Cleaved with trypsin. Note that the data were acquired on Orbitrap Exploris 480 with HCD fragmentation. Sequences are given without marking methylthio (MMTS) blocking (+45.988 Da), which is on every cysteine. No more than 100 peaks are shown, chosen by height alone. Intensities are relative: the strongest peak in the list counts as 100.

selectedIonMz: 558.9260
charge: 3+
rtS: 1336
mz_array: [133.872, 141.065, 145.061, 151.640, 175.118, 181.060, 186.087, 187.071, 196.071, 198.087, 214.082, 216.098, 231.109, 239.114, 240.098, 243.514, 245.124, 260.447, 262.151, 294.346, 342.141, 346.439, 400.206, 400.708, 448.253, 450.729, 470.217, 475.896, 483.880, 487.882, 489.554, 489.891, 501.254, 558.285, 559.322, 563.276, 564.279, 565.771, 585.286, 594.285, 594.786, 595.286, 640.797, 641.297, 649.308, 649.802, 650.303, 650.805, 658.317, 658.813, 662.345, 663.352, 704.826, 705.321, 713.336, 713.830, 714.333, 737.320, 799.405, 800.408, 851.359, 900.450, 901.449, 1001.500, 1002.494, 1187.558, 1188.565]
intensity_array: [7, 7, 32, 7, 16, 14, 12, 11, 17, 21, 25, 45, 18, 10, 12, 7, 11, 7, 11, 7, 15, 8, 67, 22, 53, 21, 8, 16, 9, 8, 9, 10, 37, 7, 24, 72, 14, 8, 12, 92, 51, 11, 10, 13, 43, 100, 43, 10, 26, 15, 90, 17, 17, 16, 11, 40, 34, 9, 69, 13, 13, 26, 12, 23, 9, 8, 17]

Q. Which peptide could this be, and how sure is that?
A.
1. GSSQQGETTHVDSVSR (confidence 0.99)

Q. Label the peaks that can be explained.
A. 175.118 y1, 262.151 y2, 448.253 y4, 563.276 y5, 662.345 y6, 799.405 y7, 400.206 y7^2, 900.450 y8, 450.729 y8^2, 1001.500 y9, 501.254 y9^2, 565.771 y10^2, 1187.558 y11, 594.285 y11^2, 658.317 y12^2, 145.061 b2, 245.124 y2-NH3, 649.308 y12-H2O^2, 649.802 y12-NH3^2, 713.336 y13-H2O^2, 713.830 y13-NH3^2, 214.082 b3-H2O, 342.141 b4-H2O, 186.087 internal QG, 187.071 internal GE, 198.087 internal SQ-H2O, 216.098 internal SQ, 239.114 internal TH, 400.708 y7^2 M+1, 564.279 y5 M+1, 594.786 y11^2 M+1, 595.286 y11^2 M+2, 650.303 y12-NH3^2 M+1, 650.805 y12-NH3^2 M+2, 658.813 y12^2 M+1, 663.352 y6 M+1, 714.333 y13-NH3^2 M+1, 800.408 y7 M+1, 901.449 y8 M+1, 1002.494 y9 M+1

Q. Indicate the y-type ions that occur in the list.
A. y1, y2, y4, y5, y6, y7, y8, y9, y10, y11 and y12.

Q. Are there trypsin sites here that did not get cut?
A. None were missed.